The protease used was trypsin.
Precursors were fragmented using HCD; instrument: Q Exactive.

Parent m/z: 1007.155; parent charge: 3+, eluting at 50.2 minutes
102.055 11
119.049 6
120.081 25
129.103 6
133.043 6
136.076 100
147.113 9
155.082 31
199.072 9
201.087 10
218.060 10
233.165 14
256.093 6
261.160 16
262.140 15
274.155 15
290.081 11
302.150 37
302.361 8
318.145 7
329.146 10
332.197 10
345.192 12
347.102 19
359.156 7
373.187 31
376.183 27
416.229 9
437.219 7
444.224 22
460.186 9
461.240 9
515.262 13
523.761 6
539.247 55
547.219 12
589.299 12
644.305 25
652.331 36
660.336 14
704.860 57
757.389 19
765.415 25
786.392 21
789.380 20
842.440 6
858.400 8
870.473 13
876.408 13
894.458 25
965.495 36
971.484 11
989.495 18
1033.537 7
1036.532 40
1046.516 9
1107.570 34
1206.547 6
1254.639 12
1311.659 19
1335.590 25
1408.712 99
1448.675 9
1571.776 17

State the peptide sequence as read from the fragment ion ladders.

Converting the precursor at m/z 1007.155 (3+) to neutral mass gives 3018.443 Da.

y series | from C-terminus | start H2O + H+ (19.018):
y1 147.113: +128.095 = K
y2 262.140: +115.027 = D
y3 376.183: +114.043 = N
y4 539.247: +163.064 = Y
y5 652.331: +113.084 = L/I
y6 765.415: +113.084 = L/I
y7 894.458: +129.043 = E
y8 965.495: +71.037 = A
y9 1036.532: +71.037 = A
y10 1107.570: +71.038 = A
y11 1254.639: +147.069 = F
y12 1311.659: +57.020 = G
y13 1408.712: +97.053 = P
y14 1571.776: +163.064 = Y
End of the y ladder to MH+: 1447.67 = a gap, left open

b series read N-terminus first; origin at a proton (1.007):
b2 261.160: +260.153 = a gap that could be F + L/I
b3 332.197: +71.037 = A
b4 461.240: +129.043 = E
b5 589.299: +128.059 = Q
b6 660.336: +71.037 = A
b7 789.380: +129.044 = E
b8 876.408: +87.028 = S
b9 989.495: +113.087 = L/I
b10 1046.516: +57.021 = G
b11 1206.547: +160.031 = C(+57.02)
b12 1335.590: +129.043 = E
b13 1448.675: +113.085 = L/I

The steps fix {260.153}AEQAESLGC[+57.0215]ELYPGFAAAELLYNDK, where a mass stands for residues that they leave open. Leu and Ile weigh the same, so both are written L.

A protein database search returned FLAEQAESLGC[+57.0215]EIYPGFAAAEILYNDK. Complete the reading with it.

260.153 = FL (calculated 260.152)
The peptide's calculated mass is 3018.432 Da.

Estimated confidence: 0.99
Labelled peaks:
| m/z | ion |
|---|---|
| 102.06 | imm E |
| 120.08 | imm F |
| 129.10 | y1-H2O |
| 133.04 | imm C(cam) |
| 136.08 | imm Y |
| 147.11 | y1 |
| 155.08 | int PG |
| 201.09 | int AE |
| 218.06 | int GC[+57.0215] |
| 233.17 | a2 |
| 261.16 | b2 |
| 262.14 | y2 |
| 290.08 | int C[+57.0215]E |
| 302.15 | int PGF |
| 318.15 | int YPG |
| 329.15 | int AEQ |
| 332.20 | b3 |
| 347.10 | int GC[+57.0215]E |
| 359.16 | y3-NH3 |
| 373.19 | int PGFA |
| 376.18 | y3 |
| 444.22 | int PGFAA |
| 460.19 | int LGC[+57.0215]E |
| 461.24 | b4 |
| 515.26 | int PGFAAA |
| 539.25 | y4 |
| 589.30 | b5 |
| 652.33 | y5 |
| 660.34 | b6 |
| 704.86 | y13++ |
| 765.42 | y6 |
| 786.39 | y14++ |
| 789.38 | b7 |
| 858.40 | b8-H2O |
| 876.41 | b8 |
| 894.46 | y7 |
| 965.50 | y8 |
| 971.48 | b9-H2O |
| 989.50 | b9 |
| 1036.53 | y9 |
| 1046.52 | b10 |
| 1107.57 | y10 |
| 1206.55 | b11 |
| 1254.64 | y11 |
| 1311.66 | y12 |
| 1335.59 | b12 |
| 1408.71 | y13 |
| 1448.68 | b13 |
| 1571.78 | y14 |